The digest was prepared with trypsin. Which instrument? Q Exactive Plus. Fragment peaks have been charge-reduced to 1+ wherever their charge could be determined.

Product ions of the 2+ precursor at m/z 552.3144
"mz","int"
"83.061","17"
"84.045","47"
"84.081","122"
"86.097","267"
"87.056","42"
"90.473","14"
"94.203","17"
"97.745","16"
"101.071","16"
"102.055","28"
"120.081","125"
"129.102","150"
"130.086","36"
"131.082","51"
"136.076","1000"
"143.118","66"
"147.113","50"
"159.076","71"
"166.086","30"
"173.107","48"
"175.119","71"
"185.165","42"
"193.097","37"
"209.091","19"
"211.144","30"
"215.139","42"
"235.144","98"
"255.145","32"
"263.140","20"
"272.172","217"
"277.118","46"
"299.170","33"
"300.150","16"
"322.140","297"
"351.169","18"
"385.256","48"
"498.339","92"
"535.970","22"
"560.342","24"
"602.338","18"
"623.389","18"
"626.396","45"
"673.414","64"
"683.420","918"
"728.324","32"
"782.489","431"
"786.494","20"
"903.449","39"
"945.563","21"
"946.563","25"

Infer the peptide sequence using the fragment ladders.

Precursor m/z = 552.3144, charge = 2+, neutral mass = 1102.614 Da.

The y-ion series, read from the C-terminus, with a start of 19.018 (water plus a proton):
y1 175.119: +156.101 = R
y2 272.172: +97.053 = P
y3 385.256: +113.084 = L/I
y4 498.339: +113.083 = L/I
y5 626.396: +128.057 = Q
y6 683.420: +57.024 = G
y7 782.489: +99.069 = V
Beyond the last y ion, up to the whole peptide (MH+): 321.13 = a gap (residues unknown)

Stepping through the b ions from the N-terminus, beginning from a proton (1.007):
b2 159.076: +158.069 = a gap that fits A + S, or G + T (order open)
b3 322.140: +163.064 = Y

Putting the steps together: <158.069>YVGQLLPR. This is not a full sequence. L stands for leucine or isoleucine, which have the same mass.

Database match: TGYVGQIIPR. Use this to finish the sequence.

158.069: TG, 158.069 by calculation
The whole peptide comes to 1102.613 Da, against 1102.614 measured.

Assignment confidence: 99%
Annotated peaks: {"Imm-Y": 136.08, "y_6": 683.42, "y_7": 782.49, "b_3": 322.14, "Imm-L/I": 86.10, "y_2": 272.17, "YV-CO internal": 235.14, "y_4": 498.34, "b_2": 159.08, "y_1": 175.12, "a_2": 131.08, "y_3": 385.26, "Imm-Q-NH3": 84.05, "y_5": 626.40, "GQI internal": 299.17, "y_2-NH3": 255.15, "IP internal": 211.14, "YV internal": 263.14, "Imm-Q": 101.07}